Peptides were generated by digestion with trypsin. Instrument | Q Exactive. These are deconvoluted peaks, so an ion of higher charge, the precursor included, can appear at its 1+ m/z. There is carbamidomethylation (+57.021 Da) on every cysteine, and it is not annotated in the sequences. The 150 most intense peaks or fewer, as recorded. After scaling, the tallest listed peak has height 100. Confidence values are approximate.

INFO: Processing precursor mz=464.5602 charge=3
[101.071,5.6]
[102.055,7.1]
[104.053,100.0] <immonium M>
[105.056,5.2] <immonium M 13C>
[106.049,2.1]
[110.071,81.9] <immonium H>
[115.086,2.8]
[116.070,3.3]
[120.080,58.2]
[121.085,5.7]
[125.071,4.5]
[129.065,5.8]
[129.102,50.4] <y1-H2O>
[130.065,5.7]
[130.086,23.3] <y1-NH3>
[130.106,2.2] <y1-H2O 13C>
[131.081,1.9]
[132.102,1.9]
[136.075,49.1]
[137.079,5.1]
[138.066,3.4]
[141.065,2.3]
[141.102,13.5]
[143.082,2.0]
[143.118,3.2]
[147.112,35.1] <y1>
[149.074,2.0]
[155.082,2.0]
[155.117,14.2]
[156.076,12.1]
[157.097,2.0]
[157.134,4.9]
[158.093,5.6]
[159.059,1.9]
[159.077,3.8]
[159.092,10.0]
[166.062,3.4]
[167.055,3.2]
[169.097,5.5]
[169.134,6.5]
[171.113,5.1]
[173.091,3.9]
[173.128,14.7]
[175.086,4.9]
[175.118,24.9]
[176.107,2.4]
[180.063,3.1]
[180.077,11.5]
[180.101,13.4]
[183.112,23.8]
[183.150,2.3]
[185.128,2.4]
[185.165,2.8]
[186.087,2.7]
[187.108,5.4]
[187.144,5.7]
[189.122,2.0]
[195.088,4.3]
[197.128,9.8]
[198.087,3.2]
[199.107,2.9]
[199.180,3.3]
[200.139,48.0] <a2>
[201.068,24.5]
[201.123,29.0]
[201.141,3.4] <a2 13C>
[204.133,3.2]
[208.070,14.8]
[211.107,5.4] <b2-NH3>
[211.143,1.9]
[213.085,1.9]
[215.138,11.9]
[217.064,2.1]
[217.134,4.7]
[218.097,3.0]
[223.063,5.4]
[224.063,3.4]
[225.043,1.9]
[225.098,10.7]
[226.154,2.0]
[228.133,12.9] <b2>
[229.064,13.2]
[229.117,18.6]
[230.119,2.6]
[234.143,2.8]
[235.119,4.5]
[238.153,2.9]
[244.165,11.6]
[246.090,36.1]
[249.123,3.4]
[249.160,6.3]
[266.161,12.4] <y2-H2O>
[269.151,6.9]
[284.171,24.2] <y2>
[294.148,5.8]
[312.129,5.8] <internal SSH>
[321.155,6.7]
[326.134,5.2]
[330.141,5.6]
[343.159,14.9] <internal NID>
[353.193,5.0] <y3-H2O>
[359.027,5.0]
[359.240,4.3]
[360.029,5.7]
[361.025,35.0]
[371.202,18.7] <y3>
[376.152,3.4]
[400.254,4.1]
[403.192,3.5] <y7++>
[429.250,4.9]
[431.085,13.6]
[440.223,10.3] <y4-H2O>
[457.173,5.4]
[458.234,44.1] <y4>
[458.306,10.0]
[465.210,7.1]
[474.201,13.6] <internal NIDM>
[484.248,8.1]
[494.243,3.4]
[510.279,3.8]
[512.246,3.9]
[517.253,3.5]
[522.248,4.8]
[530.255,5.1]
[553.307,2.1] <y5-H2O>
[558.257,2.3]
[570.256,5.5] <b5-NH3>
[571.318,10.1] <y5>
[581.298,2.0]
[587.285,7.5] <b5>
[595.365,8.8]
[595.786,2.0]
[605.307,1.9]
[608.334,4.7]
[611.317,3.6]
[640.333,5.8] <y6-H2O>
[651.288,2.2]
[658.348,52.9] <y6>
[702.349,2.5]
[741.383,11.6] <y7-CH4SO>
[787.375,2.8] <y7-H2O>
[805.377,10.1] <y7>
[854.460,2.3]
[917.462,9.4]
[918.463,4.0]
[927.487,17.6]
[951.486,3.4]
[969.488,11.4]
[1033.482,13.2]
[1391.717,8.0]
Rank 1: LNIDMM(+15.99)SISSHK, 95%
Mods: oxidation on M6
Formula: C57H98N16O20S2
Monoisotopic mass: 1390.6585 Da
Precursor error: +0.2 ppm
Cleavages seen: 8 of 11
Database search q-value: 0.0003
From protein: Cysteine desulfurase, mitochondrial (DASC09_043380, A0AAV5QQF2)
Position in protein: 262-273
Residues the ladder does not order: L1-N2, I3-M5